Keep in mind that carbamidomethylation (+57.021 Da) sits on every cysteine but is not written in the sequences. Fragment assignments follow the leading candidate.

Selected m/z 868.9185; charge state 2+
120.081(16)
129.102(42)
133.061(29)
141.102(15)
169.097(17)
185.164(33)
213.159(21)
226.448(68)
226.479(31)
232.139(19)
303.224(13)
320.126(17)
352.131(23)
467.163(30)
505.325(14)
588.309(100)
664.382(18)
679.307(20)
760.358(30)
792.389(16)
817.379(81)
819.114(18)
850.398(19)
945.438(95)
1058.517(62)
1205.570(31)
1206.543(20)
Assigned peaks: 232.139: y2 +GR, 588.309: y6, 760.358: y8 +GD, 817.379: y9 +G, 945.438: y10 +Q, 1058.517: y11 +I, 1205.570: y12 +M(+15.99), 213.159: b2 +VI, 679.307: b6, 792.389: b7 +I, 185.164: a2, 320.126: DGF internal, 352.131: GFM(+15.99) internal, 120.081: imm F
Call: VIDGFM(+15.99)IQGGDPTGTGR (0.99)
Mods: oxidation on M6; Chemical formula: C73H117N21O26S; Theoretical neutral mass: 1735.8199 Da; Error: +1.4 ppm; Backbone bonds with an ion: 8 of 16

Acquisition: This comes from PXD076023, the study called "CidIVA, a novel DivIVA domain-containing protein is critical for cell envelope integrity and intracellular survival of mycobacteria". Experimental condition: organism: Mycobacterium smegmatis; material: cell lysate immunoprecipitate; treatment: anti-FLAG pull-down; time: 12 h growth. The proteins were cleaved with trypsin. Acquired on orbitrap with HCD.